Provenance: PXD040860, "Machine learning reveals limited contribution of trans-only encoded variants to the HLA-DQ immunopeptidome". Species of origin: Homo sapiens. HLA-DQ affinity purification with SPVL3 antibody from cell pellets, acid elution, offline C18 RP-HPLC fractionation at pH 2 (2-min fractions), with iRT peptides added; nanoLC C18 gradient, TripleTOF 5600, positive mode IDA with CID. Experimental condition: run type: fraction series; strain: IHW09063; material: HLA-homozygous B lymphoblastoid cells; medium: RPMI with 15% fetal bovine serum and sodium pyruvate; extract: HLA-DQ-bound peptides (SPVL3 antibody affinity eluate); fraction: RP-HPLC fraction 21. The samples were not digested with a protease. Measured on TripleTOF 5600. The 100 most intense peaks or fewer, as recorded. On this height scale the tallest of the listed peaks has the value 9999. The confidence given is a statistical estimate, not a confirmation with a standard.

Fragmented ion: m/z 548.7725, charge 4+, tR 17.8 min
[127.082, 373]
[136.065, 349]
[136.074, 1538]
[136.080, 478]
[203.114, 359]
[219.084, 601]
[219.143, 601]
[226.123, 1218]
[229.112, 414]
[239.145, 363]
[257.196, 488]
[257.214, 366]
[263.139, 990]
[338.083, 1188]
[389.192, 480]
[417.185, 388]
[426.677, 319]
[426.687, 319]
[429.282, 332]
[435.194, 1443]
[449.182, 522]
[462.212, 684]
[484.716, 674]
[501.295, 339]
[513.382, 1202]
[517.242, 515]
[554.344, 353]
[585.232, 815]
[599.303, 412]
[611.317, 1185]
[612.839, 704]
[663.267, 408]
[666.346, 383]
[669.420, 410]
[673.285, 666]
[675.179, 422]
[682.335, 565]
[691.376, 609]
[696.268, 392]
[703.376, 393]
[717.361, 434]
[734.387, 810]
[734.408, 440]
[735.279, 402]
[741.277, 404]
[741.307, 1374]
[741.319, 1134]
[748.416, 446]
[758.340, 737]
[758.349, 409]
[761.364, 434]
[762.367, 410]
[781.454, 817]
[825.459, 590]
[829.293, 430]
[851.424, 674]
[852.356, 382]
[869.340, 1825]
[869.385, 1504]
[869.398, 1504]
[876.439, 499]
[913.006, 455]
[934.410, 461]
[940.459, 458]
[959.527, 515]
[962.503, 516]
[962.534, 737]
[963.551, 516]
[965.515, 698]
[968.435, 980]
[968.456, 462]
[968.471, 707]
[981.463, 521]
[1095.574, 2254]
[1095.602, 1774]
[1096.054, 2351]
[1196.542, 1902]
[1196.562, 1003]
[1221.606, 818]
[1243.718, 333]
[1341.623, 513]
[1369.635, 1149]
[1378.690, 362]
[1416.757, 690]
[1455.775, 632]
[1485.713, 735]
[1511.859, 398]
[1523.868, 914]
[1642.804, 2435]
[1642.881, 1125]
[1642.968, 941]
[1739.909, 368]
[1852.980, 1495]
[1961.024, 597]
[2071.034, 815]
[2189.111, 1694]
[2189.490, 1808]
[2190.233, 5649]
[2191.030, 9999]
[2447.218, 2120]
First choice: SHRDMNQVLDAYENKKPF
Estimated confidence: fairly confident, 90%
Molecular formula: C95H146N28O30S
Theoretical neutral mass: 2191.0480 Da
Mass error: +5.9 ppm
Explained intensity: 13%
Bonds covered: 5 of 17
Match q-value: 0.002
Protein match: Tryptophan--tRNA ligase, cytoplasmic (WARS1, P23381)
Organism: Homo sapiens
Order not fixed by the main ion series: S1-N6, L9-D10, A11-K16, P17-F18
Ion assignments:
- Y immonium, 136.07
- y(2), 263.14
- b(7)-17^2, 426.68
- b(7)^2, 435.19
- b(8)^2, 484.72
- y(10)^2, 612.84
- y(12)-18^2, 717.36
- b(6), 741.31
- b(7)-17, 852.36
- b(7), 869.39
- b(8), 968.44
- b(10), 1196.54